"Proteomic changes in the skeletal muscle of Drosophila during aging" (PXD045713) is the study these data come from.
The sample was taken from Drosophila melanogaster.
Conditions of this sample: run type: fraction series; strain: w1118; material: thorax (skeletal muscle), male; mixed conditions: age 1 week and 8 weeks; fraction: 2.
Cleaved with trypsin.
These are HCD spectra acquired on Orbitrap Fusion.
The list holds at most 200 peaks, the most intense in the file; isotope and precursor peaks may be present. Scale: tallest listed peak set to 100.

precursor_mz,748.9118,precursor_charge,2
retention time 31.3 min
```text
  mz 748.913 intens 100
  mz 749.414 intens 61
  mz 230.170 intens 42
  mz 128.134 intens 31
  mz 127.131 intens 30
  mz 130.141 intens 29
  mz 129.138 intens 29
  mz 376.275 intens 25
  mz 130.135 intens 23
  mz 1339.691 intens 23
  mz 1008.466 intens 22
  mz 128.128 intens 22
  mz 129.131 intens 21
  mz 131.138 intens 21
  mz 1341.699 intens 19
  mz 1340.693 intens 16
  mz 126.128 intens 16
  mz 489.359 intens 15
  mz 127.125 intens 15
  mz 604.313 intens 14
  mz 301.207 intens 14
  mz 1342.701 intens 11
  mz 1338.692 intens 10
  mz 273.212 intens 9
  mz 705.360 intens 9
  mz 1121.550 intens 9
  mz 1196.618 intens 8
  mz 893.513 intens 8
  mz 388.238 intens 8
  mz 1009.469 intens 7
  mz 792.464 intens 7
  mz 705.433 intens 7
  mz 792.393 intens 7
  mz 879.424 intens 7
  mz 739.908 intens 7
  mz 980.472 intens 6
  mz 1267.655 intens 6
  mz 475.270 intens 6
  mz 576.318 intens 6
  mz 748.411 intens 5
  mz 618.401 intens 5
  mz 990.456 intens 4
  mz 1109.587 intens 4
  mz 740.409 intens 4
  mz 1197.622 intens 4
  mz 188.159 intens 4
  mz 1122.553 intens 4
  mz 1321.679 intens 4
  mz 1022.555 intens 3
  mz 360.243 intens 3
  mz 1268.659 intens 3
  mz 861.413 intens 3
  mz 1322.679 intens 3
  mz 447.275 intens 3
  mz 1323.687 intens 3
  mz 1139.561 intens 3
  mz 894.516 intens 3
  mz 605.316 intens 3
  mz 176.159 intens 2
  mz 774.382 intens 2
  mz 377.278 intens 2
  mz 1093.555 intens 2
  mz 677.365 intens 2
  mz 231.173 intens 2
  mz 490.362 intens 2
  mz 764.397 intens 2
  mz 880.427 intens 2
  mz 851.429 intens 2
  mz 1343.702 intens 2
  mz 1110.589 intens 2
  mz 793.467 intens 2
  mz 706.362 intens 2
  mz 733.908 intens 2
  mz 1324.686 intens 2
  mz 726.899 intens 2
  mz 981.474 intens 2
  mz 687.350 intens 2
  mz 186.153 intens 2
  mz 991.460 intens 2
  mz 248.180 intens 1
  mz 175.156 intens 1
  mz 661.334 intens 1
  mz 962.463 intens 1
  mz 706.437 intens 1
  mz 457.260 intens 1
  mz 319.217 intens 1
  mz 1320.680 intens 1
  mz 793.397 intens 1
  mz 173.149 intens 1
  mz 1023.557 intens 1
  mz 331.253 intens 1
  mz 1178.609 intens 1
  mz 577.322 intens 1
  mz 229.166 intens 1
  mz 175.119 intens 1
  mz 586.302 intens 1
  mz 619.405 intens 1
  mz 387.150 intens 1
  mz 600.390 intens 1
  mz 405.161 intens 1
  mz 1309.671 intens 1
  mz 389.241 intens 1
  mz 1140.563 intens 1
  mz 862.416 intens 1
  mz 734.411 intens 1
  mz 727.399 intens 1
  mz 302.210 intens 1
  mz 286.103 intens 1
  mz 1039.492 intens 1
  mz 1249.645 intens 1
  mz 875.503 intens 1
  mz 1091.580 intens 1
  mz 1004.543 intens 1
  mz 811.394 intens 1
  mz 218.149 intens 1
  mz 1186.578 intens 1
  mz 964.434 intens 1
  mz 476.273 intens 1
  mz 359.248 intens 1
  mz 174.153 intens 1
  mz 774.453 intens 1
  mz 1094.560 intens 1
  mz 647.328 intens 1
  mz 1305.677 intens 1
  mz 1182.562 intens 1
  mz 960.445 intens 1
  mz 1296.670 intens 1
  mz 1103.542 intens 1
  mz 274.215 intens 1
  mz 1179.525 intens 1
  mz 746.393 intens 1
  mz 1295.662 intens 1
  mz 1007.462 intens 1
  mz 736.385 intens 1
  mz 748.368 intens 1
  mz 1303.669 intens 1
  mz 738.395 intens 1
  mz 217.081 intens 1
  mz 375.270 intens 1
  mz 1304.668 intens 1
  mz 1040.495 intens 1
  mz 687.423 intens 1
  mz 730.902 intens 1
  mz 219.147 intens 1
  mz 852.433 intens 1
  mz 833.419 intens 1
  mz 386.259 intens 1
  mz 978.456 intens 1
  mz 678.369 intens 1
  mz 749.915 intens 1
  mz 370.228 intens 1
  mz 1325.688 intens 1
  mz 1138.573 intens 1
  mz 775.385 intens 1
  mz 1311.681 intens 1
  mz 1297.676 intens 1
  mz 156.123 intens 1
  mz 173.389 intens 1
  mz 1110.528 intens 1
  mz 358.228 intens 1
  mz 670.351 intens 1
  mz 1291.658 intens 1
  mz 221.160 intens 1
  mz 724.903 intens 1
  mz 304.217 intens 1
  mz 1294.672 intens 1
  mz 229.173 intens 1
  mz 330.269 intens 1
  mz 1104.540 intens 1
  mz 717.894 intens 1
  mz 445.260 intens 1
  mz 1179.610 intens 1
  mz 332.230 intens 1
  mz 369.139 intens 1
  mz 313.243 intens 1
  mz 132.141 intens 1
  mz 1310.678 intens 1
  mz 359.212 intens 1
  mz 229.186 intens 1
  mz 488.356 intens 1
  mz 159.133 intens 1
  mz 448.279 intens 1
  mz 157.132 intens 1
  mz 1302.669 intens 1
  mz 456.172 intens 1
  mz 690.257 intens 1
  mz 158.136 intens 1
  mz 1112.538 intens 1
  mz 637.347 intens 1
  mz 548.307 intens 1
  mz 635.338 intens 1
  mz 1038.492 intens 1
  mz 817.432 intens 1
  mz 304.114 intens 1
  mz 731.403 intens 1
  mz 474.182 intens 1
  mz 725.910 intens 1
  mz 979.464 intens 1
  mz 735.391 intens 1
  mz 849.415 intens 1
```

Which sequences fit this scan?
[+229.1629]-ASSETSSEIK[+229.1629] 99%

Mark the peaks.
126.128  reporter
127.125  reporter
127.131  reporter
128.128  reporter
128.134  reporter
129.131  reporter
129.138  reporter
130.135  reporter
130.141  reporter
131.138  reporter
132.141  reporter iso1
217.081  internal-SE
230.170  whole tag
231.173  whole tag iso1
273.212  a1+
274.215  a1+ iso1
286.103  internal-SSE-H2O
301.207  b1+
302.210  b1+ iso1
304.114  internal-SSE
359.248  y1-NH3+
360.243  a2+
370.228  b2-H2O+
376.275  y1+
377.278  y1+ iso1
388.238  b2+
389.241  b2+ iso1
405.161  internal-SSET
447.275  a3+
448.279  a3+ iso1
457.260  b3-H2O+
475.270  b3+
476.273  b3+ iso1
489.359  y2+
490.362  y2+ iso1
576.318  a4+
577.322  a4+ iso1
586.302  b4-H2O+
600.390  y3-H2O+
604.313  b4+
605.316  b4+ iso1
618.401  y3+
619.405  y3+ iso1
677.365  a5+
678.369  a5+ iso1
687.350  b5-H2O+
687.423  y4-H2O+
705.360  b5+
705.433  y4+
706.362  b5+ iso1
706.437  y4+ iso1
739.908  p-H2O++
740.409  p-H2O++ iso1
748.913  p++
749.414  p++ iso1
749.915  p++ iso2
764.397  a6+
774.382  b6-H2O+
774.453  y5-H2O+
775.385  b6-H2O+ iso1
792.393  b6+
792.464  y5+
793.397  b6+ iso1
793.467  y5+ iso1
851.429  a7+
852.433  a7+ iso1
861.413  b7-H2O+
862.416  b7-H2O+ iso1
875.503  y6-H2O+
879.424  b7+
880.427  b7+ iso1
893.513  y6+
894.516  y6+ iso1
980.472  a8+
981.474  a8+ iso1
990.456  b8-H2O+
991.460  b8-H2O+ iso1
1004.543  y7-H2O+
1008.466  b8+
1009.469  b8+ iso1
1022.555  y7+
1023.557  y7+ iso1
1091.580  y8-H2O+
1093.555  a9+
1094.560  a9+ iso1
1103.542  b9-H2O+
1104.540  b9-H2O+ iso1
1109.587  y8+
1110.589  y8+ iso1
1121.550  b9+
1122.553  b9+ iso1
1178.609  y9-H2O+
1179.610  y9-H2O+ iso1
1196.618  y9+
1197.622  y9+ iso1

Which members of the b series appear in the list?
b1, b2, b3, b4, b5, b6, b7, b8 and b9.

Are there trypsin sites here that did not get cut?
Missed sites: 0.

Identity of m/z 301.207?
m/z 301.207 represents b1+, namely the first residue (A), charge 1+.

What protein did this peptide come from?
Histone deacetylase HDAC1 (HDAC1, Q94517), residues 453 to 462; it is shared, with other genes numbering 1.